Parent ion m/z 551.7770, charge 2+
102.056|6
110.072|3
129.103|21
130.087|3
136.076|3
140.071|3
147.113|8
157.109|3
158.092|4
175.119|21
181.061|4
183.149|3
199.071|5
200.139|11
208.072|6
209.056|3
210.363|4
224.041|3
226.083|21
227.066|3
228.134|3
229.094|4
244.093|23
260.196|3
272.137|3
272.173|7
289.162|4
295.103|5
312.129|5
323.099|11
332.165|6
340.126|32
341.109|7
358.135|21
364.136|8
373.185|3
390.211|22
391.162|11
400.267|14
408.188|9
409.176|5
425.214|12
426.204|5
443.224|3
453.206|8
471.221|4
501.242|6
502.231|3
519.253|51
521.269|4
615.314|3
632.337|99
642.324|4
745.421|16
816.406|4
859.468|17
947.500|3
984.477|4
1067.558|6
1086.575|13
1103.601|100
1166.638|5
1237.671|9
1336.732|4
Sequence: ENNIIETNR
Match probability: 0.99
Lower-ranked matches: none
Formula: C44H75N15O18
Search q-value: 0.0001
From protein: DNA methyltransferase A (dnmA, O31504)
Location: 159-167
Protein's organism: Bacillus subtilis
Measured neutral mass: 1101.539 Da
Ion assignments: 175.119 y1, 289.162 y2, 390.211 y3, 519.253 y4, 632.337 y5, 745.421 y6, 859.468 y7, 244.093 b2, 358.135 b3, 471.221 b4, 157.109 y1-H2O, 158.092 y1-NH3, 272.137 y2-NH3, 373.185 y3-NH3, 501.242 y4-H2O, 502.231 y4-NH3, 615.314 y5-NH3, 226.083 b2-H2O, 227.066 b2-NH3, 340.126 b3-H2O, 341.109 b3-NH3, 453.206 b4-H2O, 102.056 a1, 443.224 a4, 200.139 NI-CO internal, 228.134 NI internal, 229.094 NN internal

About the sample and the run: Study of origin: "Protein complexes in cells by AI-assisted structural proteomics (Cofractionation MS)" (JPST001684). The origin of the sample is Bacillus subtilis subsp. subtilis str. 168. Conditions of this sample: strain: 168. enzyme=trypsin. Measured on Q Exactive.